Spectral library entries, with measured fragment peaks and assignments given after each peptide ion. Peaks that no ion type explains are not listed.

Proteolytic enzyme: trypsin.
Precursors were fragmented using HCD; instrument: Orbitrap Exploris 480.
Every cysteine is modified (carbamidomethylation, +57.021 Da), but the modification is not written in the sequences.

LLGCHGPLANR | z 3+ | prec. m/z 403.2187
m=110.072 i=32 "imm H"
m=143.118 i=56 "internal LG-CO"
m=171.113 i=16 "internal LG"
m=175.119 i=12 "y1"
m=199.181 i=60 "a2"
m=227.176 i=8 "b2"
m=355.119 i=12 "internal GCH"
m=360.199 i=8 "y3"
m=382.712 i=64 "y7²⁺"
m=412.141 i=10 "internal GCHG"
m=462.727 i=13 "y8²⁺"
m=491.238 i=100 "y9²⁺"
m=547.781 i=79 "y10²⁺"
m=570.336 i=34 "y5"
m=627.358 i=71 "y6"
m=764.418 i=22 "y7"
Assignment confidence: secure

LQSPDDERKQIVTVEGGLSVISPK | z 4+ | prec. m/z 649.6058
m=102.055 i=16 "imm E"
m=129.102 i=17 "y1-H2O"
m=173.128 i=18 "internal VT-CO"
m=201.123 i=20 "internal VT"
m=225.123 i=27 "b2-NH3"
m=242.150 i=79 "b2"
m=244.165 i=38 "y2"
m=329.182 i=22 "b3"
m=331.197 i=38 "y3"
m=444.280 i=41 "y4"
m=543.353 i=28 "y5"
m=630.382 i=100 "y6"
m=743.462 i=12 "y7"
m=785.428 i=43 "y22³⁺"
m=800.486 i=18 "y8"
m=857.507 i=65 "y9"
m=926.976 i=28 "b17²⁺"
m=986.548 i=49 "y10"
m=1018.019 i=10 "b19-H2O²⁺"
m=1085.608 i=10 "y11"
m=1186.676 i=15 "y12"
Assignment confidence: secure